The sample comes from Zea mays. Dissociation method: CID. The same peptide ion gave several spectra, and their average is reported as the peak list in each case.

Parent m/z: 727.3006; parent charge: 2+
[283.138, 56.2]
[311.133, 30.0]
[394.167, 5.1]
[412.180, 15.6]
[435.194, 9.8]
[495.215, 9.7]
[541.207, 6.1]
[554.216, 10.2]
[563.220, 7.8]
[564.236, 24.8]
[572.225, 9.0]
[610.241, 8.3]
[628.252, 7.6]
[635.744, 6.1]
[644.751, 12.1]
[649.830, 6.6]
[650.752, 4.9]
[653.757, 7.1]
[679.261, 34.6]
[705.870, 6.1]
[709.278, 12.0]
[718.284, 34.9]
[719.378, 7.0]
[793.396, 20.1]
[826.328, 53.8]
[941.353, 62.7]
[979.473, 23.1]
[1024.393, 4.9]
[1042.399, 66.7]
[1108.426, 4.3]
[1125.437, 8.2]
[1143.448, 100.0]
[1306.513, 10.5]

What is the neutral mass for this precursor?
Multiplying (m/z − 1.00728) by 2 gives a neutral mass of 1452.587 Da.

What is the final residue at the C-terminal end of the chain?
Arginine [R].

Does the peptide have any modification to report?
Nope.

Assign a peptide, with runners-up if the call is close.
FYTTDFDEMER
Confidence: very high, 99%

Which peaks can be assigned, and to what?
283.138 (a2); 311.133 (b2); 394.167 (b3-H2O); 412.180 (b3); 435.194 (y3); 495.215 (b4-H2O); 563.220 (y9-H2O 2+); 564.236 (y4); 572.225 (y9 2+); 610.241 (b5-H2O); 628.252 (b5); 644.751 (y10-H2O 2+); 653.757 (y10 2+); 679.261 (y5); 718.284 (precursor-H2O 2+); 826.328 (y6); 941.353 (y7); 1024.393 (y8-H2O); 1042.399 (y8); 1125.437 (y9-H2O); 1143.448 (y9); 1306.513 (y10)

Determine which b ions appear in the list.
b2, b3 and b5.